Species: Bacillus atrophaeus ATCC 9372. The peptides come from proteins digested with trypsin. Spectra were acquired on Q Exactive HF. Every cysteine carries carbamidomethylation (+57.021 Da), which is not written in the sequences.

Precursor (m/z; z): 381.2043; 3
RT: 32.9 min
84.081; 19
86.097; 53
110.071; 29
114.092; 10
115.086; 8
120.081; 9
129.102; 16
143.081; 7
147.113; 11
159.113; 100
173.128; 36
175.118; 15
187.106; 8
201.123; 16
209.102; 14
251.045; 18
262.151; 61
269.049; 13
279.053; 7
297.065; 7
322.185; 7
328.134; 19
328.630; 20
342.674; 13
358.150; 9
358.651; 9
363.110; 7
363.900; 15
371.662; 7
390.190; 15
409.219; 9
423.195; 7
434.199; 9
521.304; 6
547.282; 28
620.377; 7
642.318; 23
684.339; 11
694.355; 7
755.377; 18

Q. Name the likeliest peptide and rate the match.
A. SVTVAHIGDSR [99%]

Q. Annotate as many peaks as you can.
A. 159.113 [a2], 262.151 [y2], 86.097 [imm. L/I], 173.128 [internal VT-CO], 110.071 [imm. H], 547.282 [y5], 755.377 [y7], 201.123 [internal VT], 175.118 [y1], 209.102 [internal AH], 342.674 [y6++], 684.339 [y6], 409.219 [internal TVAH], 434.199 [y4], 187.106 [b2], 322.185 [internal AHI], 423.195 [internal HIGD]

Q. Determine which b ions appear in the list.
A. b2.

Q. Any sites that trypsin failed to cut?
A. No site was missed.

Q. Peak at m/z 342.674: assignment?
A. Ion y6++ is the peak at m/z 342.674: the last 6 residues (HIGDSR), charge 2+.